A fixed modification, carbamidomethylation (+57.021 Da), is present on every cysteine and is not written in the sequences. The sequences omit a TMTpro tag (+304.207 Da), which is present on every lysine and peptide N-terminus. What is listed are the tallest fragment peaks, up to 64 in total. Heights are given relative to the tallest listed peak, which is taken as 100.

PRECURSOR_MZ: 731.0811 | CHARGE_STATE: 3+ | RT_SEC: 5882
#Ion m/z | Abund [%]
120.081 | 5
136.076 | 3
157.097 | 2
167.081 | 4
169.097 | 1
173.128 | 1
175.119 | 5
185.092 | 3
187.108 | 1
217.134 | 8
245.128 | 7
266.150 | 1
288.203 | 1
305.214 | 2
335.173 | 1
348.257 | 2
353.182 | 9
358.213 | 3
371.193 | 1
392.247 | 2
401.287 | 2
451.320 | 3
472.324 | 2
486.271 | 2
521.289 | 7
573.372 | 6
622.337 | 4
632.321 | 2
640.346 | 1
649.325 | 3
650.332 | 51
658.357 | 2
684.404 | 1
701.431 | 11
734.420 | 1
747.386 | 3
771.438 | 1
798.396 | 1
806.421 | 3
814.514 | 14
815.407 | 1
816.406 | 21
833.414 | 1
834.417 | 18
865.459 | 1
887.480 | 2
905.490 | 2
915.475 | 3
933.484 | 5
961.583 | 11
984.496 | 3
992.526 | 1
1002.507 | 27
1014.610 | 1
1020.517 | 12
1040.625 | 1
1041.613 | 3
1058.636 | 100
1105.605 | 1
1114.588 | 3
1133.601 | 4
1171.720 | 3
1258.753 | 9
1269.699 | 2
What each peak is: y1 (175.12), y2 (288.20), y3 (401.29), y4 (472.32), y5 (573.37), y6 (701.43), y7 (814.51), y8 (961.58), y9 (1058.64), y10 (1171.72), y11 (1258.75), b1 (392.25), b2 (521.29), b3 (650.33), b4 (747.39), b5 (834.42), b6 (933.48), b7 (1020.52), b8 (1133.60), y6-NH3 (684.40), y9-H2O (1040.63), y9-NH3 (1041.61), b3-H2O (632.32), b5-H2O (816.41), b6-H2O (915.48), b7-H2O (1002.51), a3 (622.34), a5 (806.42), a6 (905.49), a7 (992.53), a8 (1105.61), internal-PS-CO (157.10), internal-PS-H2O (167.08), internal-SV-H2O (169.10), internal-PS (185.09), internal-SV (187.11), internal-PF-CO (217.13), internal-PF (245.13), internal-LPF (358.21), internal-PSVS (371.19), internal-PFLQ (486.27), internal-PFLQTA (658.36), F immonium (120.08), cleaved tag (305.21)
Proposed peptide: SEEPSVSLPFLQTALLR - very strong
PTMs: only the fixed ones
Formula: C93[13C]7H164N22[15N]2O30
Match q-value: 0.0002

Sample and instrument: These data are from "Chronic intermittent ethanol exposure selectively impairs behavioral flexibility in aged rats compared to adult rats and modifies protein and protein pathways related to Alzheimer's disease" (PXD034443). Species sampled: Rattus norvegicus. The sample: material: hippocampus; time: aged (70 weeks old at start); tmt mix: ethanol gavage and water gavage rats; fraction: 9. Protein digestion was performed with trypsin. The instrument was Q Exactive HF.